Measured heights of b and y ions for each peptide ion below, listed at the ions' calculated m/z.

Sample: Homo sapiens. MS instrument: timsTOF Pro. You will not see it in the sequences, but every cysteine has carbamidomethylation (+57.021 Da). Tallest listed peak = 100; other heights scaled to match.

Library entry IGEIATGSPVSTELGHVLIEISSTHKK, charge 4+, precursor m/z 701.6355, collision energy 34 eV
<peaks>
(300.155 : 82) "b3"
(412.267 : 55) "y3"
(413.239 : 75) "b4"
(484.277 : 45) "b5"
(513.314 : 13) "y4"
(585.324 : 46) "b6"
(600.346 : 43) "y5"
(687.378 : 59) "y6"
(696.404 : 37) "y12(2+)"
(729.378 : 51) "b8"
(800.462 : 46) "y7"
(881.473 : 29) "b18(2+)"
(929.505 : 11) "y8"
(938.015 : 64) "b19(2+)"
(940.018 : 55) "y17(2+)"
(989.552 : 76) "y18(2+)"
(1038.078 : 84) "y19(2+)"
(1155.673 : 12) "y10"
(1196.634 : 100) "b24(2+)"
(1254.742 : 25) "y11"
(1448.822 : 28) "y13"
</peaks>

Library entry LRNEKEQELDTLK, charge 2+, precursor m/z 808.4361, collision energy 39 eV
<peaks>
(260.197 : 82) "y2"
(361.245 : 100) "y3"
(384.235 : 43) "b3"
(476.271 : 73) "y4"
(513.278 : 47) "b4"
(589.356 : 43) "y5"
(770.416 : 90) "b6"
(898.474 : 18) "b7"
(1027.517 : 65) "b8"
(1140.601 : 37) "b9"
(1255.628 : 65) "b10"
</peaks>

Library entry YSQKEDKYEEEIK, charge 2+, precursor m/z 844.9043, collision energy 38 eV
<peaks>
(251.103 : 22) "b2"
(260.197 : 71) "y2"
(379.161 : 54) "b3"
(389.239 : 26) "y3"
(507.256 : 42) "b4"
(518.282 : 100) "y4"
(636.299 : 49) "b5"
(647.325 : 60) "y5"
(751.326 : 73) "b6"
(810.388 : 48) "y6"
(879.421 : 54) "b7"
(938.483 : 45) "y7"
(1042.484 : 10) "b8"
(1053.510 : 66) "y8"
(1171.527 : 17) "b9"
(1182.552 : 30) "y9"
(1300.569 : 5) "b10"
(1310.647 : 10) "y10"
(1429.612 : 15) "b11"
(1438.706 : 5) "y11"
(1542.696 : 5) "b12"
</peaks>

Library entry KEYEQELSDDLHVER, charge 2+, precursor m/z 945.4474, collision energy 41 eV
<peaks>
(421.208 : 31) "b3"
(540.289 : 82) "y4"
(550.251 : 61) "b4"
(653.373 : 17) "y5"
(678.309 : 70) "b5"
(768.400 : 14) "y6"
(807.352 : 52) "b6"
(883.427 : 68) "y7"
(920.436 : 61) "b7"
(970.459 : 72) "y8"
(1083.543 : 100) "y9"
(1122.495 : 54) "b9"
(1212.585 : 38) "y10"
</peaks>

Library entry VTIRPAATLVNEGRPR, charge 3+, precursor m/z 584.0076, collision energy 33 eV
<peaks>
(243.151 : 96) "y4(2+)"
(272.172 : 51) "y2"
(307.672 : 75) "y5(2+)"
(319.703 : 47) "b6(2+)"
(355.221 : 79) "b7(2+)"
(364.694 : 62) "y6(2+)"
(405.745 : 63) "b8(2+)"
(414.228 : 79) "y7(2+)"
(462.287 : 37) "b9(2+)"
(470.309 : 50) "b4"
(470.770 : 50) "y8(2+)"
(485.294 : 95) "y4"
(556.812 : 26) "y10(2+)"
(567.361 : 10) "b5"
(592.331 : 47) "y11(2+)"
(614.337 : 56) "y5"
(638.398 : 34) "b6"
(640.857 : 100) "y12(2+)"
(709.436 : 51) "b7"
(718.908 : 36) "y13(2+)"
(728.380 : 49) "y6"
(739.926 : 39) "b14(2+)"
(775.450 : 58) "y14(2+)"
(788.452 : 62) "b15(2+)"
(810.483 : 68) "b8"
(825.974 : 28) "y15(2+)"
(827.448 : 23) "y7"
(923.567 : 42) "b9"
(940.532 : 31) "y8"
(1022.636 : 58) "b10"
(1041.580 : 25) "y9"
(1112.617 : 32) "y10"
(1136.679 : 44) "b11"
(1265.721 : 21) "b12"
(1280.707 : 9) "y12"
</peaks>

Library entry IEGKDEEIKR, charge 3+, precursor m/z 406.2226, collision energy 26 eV
<peaks>
(243.134 : 37) "b2"
(303.214 : 36) "y2"
(395.209 : 15) "y6(2+)"
(416.298 : 50) "y3"
(428.250 : 7) "b4"
(459.256 : 42) "y7(2+)"
(487.767 : 53) "y8(2+)"
(543.277 : 26) "b5"
(545.341 : 32) "y4"
(552.288 : 30) "y9(2+)"
(674.383 : 51) "y5"
(789.410 : 100) "y6"
(917.505 : 12) "y7"
(974.527 : 4) "y8"
</peaks>

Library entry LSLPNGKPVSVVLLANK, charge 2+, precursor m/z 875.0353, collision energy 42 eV
<peaks>
(261.156 : 57) "y2"
(332.193 : 92) "y3"
(411.260 : 20) "b4"
(445.277 : 78) "y4"
(525.303 : 10) "b5"
(558.361 : 19) "y5"
(582.325 : 27) "b6"
(657.429 : 41) "y6"
(710.420 : 100) "b7"
(756.498 : 52) "y7"
(807.472 : 20) "b8"
(843.530 : 50) "y8"
(942.598 : 8) "y9"
(993.573 : 35) "b10"
(1039.651 : 51) "y10"
(1092.641 : 17) "b11"
(1304.794 : 52) "b13"
(1435.863 : 11) "y14"
(1602.958 : 17) "b16"
</peaks>

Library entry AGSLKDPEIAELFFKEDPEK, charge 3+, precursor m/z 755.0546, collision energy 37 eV
<peaks>
(373.208 : 95) "y3"
(446.724 : 62) "y7(2+)"
(456.245 : 25) "b9(2+)"
(457.277 : 51) "b5"
(491.764 : 98) "b10(2+)"
(556.285 : 100) "b11(2+)"
(572.304 : 91) "b6"
(576.800 : 79) "y9(2+)"
(612.827 : 30) "b12(2+)"
(617.278 : 52) "y5"
(669.357 : 11) "b7"
(733.382 : 53) "y12(2+)"
(745.373 : 64) "y6"
(798.399 : 24) "b8"
(892.441 : 67) "y7"
(903.943 : 48) "y15(2+)"
(911.483 : 40) "b9"
(945.978 : 32) "b17(2+)"
(982.520 : 69) "b10"
(994.504 : 83) "b18(2+)"
(1039.510 : 64) "y8"
(1111.563 : 56) "b11"
(1152.594 : 47) "y9"
(1352.673 : 28) "y11"
</peaks>

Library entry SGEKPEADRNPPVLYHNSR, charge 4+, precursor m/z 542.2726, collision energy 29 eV
<peaks>
(262.151 : 32) "y2"
(338.662 : 73) "y5(2+)"
(376.194 : 39) "y3"
(493.264 : 56) "y8(2+)"
(513.253 : 100) "y4"
(541.791 : 8) "y9(2+)"
(542.755 : 40) "b10(2+)"
(591.281 : 34) "b11(2+)"
(639.807 : 35) "b12(2+)"
(676.316 : 49) "y5"
(689.341 : 44) "b13(2+)"
(734.376 : 31) "y12(2+)"
(789.400 : 41) "y6"
(834.416 : 46) "y14(2+)"
(882.942 : 15) "y15(2+)"
(985.521 : 31) "y8"
(1084.502 : 39) "b10"
(1181.555 : 37) "b11"
</peaks>

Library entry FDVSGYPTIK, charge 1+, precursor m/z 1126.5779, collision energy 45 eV
<peaks>
(458.297 : 100) "y4"
(669.288 : 93) "b6"
(678.382 : 37) "y6"
(765.414 : 33) "y7"
(864.483 : 84) "y8"
(867.388 : 66) "b8"
</peaks>

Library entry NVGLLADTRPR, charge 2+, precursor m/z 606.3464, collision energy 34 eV
<peaks>
(272.172 : 56) "y2"
(384.224 : 74) "b4"
(428.273 : 38) "y3"
(529.320 : 100) "y4"
(644.347 : 64) "y5"
(715.385 : 17) "y6"
(828.469 : 56) "y7"
(940.521 : 70) "b9"
(998.574 : 38) "y9"
</peaks>